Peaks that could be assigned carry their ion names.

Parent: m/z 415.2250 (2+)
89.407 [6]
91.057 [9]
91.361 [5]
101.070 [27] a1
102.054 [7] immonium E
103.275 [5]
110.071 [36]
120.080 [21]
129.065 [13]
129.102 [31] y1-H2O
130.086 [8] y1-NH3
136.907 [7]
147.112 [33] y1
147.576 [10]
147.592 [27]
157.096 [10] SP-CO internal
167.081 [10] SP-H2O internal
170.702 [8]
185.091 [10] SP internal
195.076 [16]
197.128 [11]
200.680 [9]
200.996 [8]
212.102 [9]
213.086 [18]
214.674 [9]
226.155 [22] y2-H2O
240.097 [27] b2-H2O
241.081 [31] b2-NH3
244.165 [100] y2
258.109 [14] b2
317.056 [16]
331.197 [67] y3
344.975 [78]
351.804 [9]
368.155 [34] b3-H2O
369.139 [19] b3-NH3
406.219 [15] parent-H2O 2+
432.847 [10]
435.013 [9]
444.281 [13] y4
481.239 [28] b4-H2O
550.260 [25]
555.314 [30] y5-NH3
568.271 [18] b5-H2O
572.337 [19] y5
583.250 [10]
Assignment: QEQLSPK
Estimated probability: 99%
Modifications: none | Bond coverage: 5 of 6 | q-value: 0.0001 | Protein: Nuclear receptor coactivator 3 (NCOA3, Q9Y6Q9) | Organism: Homo sapiens | Order not shown by the fragments: Q1-E2

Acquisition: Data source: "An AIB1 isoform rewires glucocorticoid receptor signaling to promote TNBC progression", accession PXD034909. This sample is of Homo sapiens origin. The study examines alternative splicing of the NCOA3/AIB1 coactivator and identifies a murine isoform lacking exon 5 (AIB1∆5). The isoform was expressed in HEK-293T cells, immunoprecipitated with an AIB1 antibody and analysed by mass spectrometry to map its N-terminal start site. Experimental condition: strain: HEK-293T; material: cells; genotype: transient overexpression of murine AIB1 exon 5 skipped isoform (AIB1∆5); time: 24 h after transfection; treatment: pull-down with anti-AIB1 antibody; extract: AIB1 immunoprecipitate. Peptides were generated by digestion with trypsin. Instrument = Orbitrap Fusion Lumos; fragmentation = HCD.